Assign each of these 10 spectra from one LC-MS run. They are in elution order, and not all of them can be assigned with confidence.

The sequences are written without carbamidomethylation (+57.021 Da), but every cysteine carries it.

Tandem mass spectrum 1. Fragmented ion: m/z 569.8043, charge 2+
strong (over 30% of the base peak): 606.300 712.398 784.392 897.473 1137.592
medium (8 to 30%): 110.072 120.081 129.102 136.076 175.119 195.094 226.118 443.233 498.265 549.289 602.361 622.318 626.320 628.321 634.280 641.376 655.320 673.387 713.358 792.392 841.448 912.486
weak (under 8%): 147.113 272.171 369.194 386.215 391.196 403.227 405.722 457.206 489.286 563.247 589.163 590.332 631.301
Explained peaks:
  175.12 y1 +R
  272.17 y2 +P
  386.22 y3 +N
  641.38 y6 +AAL
  712.40 y7 +A
  841.45 y8 +E
  912.49 y9 +A
  226.12 b3 +GPA
  369.19 y3-17
  1137.59 precursor
Peptide candidates:
  GPAAEAAALNPR with an M+1 precursor (0.99)

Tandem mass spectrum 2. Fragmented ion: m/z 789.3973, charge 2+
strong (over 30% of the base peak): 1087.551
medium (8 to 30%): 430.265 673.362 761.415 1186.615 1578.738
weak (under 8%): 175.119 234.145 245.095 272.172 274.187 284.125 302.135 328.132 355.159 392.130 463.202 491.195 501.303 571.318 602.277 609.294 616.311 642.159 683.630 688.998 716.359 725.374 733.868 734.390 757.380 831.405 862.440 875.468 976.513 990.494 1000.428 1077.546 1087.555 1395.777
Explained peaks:
  234.15 y2 +SK
  430.27 y4 +PV
  501.30 y5 +A
  761.42 y7 +PY
  875.47 y8 +N
  976.51 y9 +T
  1077.55 y10 +T
  302.14 b3 +[Formyl]-TAT
  602.28 b6 +AQT
  716.36 y14-17^2
  284.13 b3-18
  355.16 b4-18
Peptide candidates:
  [Formyl]-TATAQTTNPYAPVSK (0.90)

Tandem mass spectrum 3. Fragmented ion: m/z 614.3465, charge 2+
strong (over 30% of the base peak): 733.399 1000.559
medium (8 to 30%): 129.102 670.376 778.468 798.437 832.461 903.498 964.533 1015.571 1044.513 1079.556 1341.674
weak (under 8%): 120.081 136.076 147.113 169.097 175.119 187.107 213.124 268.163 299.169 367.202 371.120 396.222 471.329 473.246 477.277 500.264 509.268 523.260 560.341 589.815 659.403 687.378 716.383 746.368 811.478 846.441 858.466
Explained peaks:
  175.12 y1 +R
  523.26 y5
  733.40 y7 +PI
  367.20 y7^2
  832.46 y8 +V
  903.50 y9 +A
  1000.56 y10 +P
  396.22 b4
  716.38 y7-17
  477.28 b5-18
  169.10 int(PA)
  268.16 int(PAV)
  299.17 int(IGGA)
  136.08 imm. Y
Peptide candidates:
  [Formyl]-AKPAVPIGGAYR (0.85)
  something unlisted (0.15)

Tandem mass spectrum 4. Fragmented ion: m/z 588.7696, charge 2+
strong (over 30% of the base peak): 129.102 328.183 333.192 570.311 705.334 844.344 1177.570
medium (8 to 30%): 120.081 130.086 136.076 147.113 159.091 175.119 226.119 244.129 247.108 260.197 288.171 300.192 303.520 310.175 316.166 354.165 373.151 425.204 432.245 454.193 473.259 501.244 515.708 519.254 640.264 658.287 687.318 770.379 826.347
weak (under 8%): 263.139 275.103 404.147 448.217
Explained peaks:
  147.11 y1 +K
  333.19 y2 +W
  448.22 y3 +D
  519.25 y4 +A
  705.33 y5 +W
  658.29 b5
  844.34 b7 +AD
  129.10 y1-18
  130.09 y1-17
  316.17 y2-17
  501.24 y4-18
  687.32 y5-18
  454.19 b4-18
  640.26 b5-18
  244.13 int(DK)
  373.15 int(WAD)
  159.09 imm. W
Peptide candidates:
  [Formyl]-EADKWADWK (0.85)
  something unlisted (0.15)

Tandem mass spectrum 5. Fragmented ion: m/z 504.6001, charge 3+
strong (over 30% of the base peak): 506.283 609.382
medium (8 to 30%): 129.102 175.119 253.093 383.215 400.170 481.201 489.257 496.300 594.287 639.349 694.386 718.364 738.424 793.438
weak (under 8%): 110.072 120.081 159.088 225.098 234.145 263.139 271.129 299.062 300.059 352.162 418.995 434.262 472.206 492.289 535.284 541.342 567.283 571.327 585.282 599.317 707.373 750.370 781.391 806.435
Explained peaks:
  234.15 y2 +SK
  434.26 y4 +TV
  253.09 b2 +[Formyl]-SH
  352.16 b3 +V
  481.20 b4 +E
  594.29 b5 +L
  707.37 b6 +L
  129.10 y1-18
  225.10 a2
  110.07 imm. H
  120.08 imm. F
Peptide candidates:
  [Formyl]-SHVELLSFHTVSK (0.85)
  something unlisted (0.15)

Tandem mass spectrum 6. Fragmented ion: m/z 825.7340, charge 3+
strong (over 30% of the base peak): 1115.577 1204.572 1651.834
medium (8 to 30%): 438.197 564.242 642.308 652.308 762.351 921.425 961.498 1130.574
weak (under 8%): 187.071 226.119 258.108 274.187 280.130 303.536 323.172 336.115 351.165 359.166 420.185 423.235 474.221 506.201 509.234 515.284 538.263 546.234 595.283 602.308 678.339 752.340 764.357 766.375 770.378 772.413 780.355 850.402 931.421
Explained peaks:
  274.19 y2 +VR
  678.34 y6
  921.43 y9 +AGD
  1204.57 y12 +PSV
  187.07 b2 +[Formyl]-SA
  258.11 b3 +A
  438.20 b5-18
  509.23 b6-18
Peptide candidates:
  [Formyl]-SAAPTAAATSVSEVPSVAGDSTTDVR (0.35)
  something unlisted (0.65)

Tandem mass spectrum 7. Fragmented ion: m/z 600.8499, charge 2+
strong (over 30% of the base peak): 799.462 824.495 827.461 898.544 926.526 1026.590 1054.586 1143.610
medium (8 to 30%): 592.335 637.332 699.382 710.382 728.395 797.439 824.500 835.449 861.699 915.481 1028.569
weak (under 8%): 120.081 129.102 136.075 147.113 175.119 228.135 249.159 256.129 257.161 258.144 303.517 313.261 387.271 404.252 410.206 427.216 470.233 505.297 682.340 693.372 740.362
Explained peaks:
  147.11 y1 +K
  728.40 b6
  827.46 b7 +V
  926.53 b8 +V
  1054.59 b9 +Q
  129.10 y1-18
  257.16 y2-18
  258.14 y2-17
  410.21 b3-17
  710.38 b6-18
  799.46 a7
  1026.59 a9
  592.34 precursor-17^2
Peptide candidates:
  [Formyl]-IRELTSVVQK (0.30)
  something unlisted (0.70)

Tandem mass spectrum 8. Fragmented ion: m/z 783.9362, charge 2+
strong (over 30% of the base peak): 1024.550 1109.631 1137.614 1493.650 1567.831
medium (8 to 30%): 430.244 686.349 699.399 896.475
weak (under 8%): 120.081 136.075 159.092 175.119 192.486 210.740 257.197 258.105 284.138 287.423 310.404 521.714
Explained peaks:
  430.24 y3 +PWK
  686.35 b6
  896.48 b8 +PL
  1024.55 b9 +Q
  1137.61 b10 +L
  1109.63 a10
  284.14 int(PW)
  159.09 imm. W
Peptide candidates:
  [Formyl]-IVSSRDPLQLPWK (0.40)
  something unlisted (0.60)

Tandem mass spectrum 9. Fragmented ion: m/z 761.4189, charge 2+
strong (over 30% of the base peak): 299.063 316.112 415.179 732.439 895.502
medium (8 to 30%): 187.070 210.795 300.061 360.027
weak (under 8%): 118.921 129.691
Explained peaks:
  732.44 y6
  895.50 y7 +Y
  187.07 b2 +[Formyl]-SA
  316.11 b3 +E
  415.18 b4 +V
Peptide candidates:
  [Formyl]-SAEVLVYPIFTVR (0.40)
  something unlisted (0.60)

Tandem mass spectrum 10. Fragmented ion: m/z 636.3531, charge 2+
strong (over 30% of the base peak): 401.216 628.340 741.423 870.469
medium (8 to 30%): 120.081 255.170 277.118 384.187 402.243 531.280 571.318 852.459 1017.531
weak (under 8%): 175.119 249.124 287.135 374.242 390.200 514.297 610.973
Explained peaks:
  175.12 y1 +R
  401.22 y3 +PE
  514.30 y4 +I
  571.32 y5 +G
  628.34 y6 +G
  741.42 y7 +L
  870.47 y8 +E
  1017.53 y9 +F
  255.17 b2 +[Formyl]-LL
  402.24 b3 +F
  531.28 b4 +E
  287.14 y2-17
  384.19 y3-17
  852.46 y8-18
  374.24 a3
  249.12 int(FE-28)
  277.12 int(FE)
  390.20 int(LFE)
  120.08 imm. F
Peptide candidates:
  [Formyl]-LLFELGGIPER (0.90)

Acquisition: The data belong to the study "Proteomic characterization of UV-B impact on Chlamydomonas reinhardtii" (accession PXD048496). The origin of the sample is Chlamydomonas reinhardtii. Sample conditions: material: cells, membrane-enriched pellet; treatment: control (UV-B blocked); time: 16 h; medium: High Salt Medium. The enzyme used for digestion was trypsin. Spectra were acquired on Q Exactive HF.